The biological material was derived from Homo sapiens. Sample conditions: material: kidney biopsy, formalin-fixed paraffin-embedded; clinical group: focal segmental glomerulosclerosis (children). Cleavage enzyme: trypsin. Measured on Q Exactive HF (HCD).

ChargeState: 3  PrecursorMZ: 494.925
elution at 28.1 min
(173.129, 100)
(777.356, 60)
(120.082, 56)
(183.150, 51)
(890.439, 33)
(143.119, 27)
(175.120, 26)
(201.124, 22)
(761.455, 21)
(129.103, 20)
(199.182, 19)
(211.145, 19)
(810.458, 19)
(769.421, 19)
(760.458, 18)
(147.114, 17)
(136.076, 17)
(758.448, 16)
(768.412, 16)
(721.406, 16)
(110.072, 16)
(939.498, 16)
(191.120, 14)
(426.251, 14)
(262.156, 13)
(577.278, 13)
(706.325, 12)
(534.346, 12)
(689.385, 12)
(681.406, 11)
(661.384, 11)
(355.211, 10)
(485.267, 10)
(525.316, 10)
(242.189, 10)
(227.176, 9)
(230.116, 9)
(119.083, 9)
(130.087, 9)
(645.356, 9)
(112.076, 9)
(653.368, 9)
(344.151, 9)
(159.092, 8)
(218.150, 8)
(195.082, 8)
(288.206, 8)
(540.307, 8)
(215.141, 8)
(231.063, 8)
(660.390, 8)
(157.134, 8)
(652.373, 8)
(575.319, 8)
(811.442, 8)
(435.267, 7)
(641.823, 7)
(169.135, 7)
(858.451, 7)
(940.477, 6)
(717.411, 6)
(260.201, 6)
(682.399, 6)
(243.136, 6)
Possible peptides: {"SIDDLEEK(fo)VAHAK": "high, 90%"}
Modified residues: formylation on K8
Theoretical neutral mass: 1481.7362 Da
Share of listed intensity explained: 28%
Cleavages seen: 9 of 12
Measured neutral mass: 1481.753 Da
Marked peaks: 147.114 y1, 218.150 y2, 355.211 y3, 426.251 y4, 525.316 y5, 681.406 y6, 810.458 y7, 939.498 y8, 641.823 y11²⁺, 201.124 b2, 129.103 y1-H2O, 130.087 y1-NH3, 173.129 a2, 110.072 imm H